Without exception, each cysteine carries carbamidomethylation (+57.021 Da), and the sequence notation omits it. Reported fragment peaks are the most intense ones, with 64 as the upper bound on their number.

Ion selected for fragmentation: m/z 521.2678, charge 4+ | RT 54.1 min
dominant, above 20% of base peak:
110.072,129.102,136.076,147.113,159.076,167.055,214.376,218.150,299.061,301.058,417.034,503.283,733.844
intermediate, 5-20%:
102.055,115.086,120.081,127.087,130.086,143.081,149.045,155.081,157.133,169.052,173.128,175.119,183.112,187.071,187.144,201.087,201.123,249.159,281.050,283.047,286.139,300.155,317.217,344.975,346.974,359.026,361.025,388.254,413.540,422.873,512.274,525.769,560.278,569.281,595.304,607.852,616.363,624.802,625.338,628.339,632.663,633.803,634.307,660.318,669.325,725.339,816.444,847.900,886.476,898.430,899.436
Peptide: DAIKDRDVHSEAELDAVAK
Match probability: 99%
Mods: none
Chemical formula: C87H144N26O33
Monoisotopic mass: 2081.0389 Da
Precursor error: +1.5 ppm
Explained intensity: 43%
Bonds covered: 12 of 18
Labelled peaks: y1 147.11, y2 218.15, y3 317.22, y4 388.25, y5 503.28, y6 616.36, y8 816.44, y17 3+ 632.66, b2 187.07, b3 300.16, b9 2+ 525.77, b10 2+ 569.28, b11 2+ 633.80, b11 3+ 422.87, b12 2+ 669.33, b13 2+ 733.84, b15 2+ 847.90, y1-H2O 129.10, y1-NH3 130.09, y2-NH3 201.12, b10-H2O 2+ 560.28, b11-H2O 2+ 624.80, b12-H2O 2+ 660.32, b13-NH3 2+ 725.34, a2 159.08, internal DAV 286.14, imm E 102.06, imm H 110.07, b11 2+ isotope 634.31

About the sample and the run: Recorded for this sample: organism: microbial mat metagenome (Epsilon- and Gammaproteobacteria); material: filamentous microbial biofilm; setting: shallow-water marine gas vent, about 3 m depth; extract: total protein, Laemmli buffer and urea, in-gel trypsin digest; method: label-free nanoLC-MS/MS, C18, Q Exactive HF, data-dependent acquisition. Digestion of the proteins employed trypsin.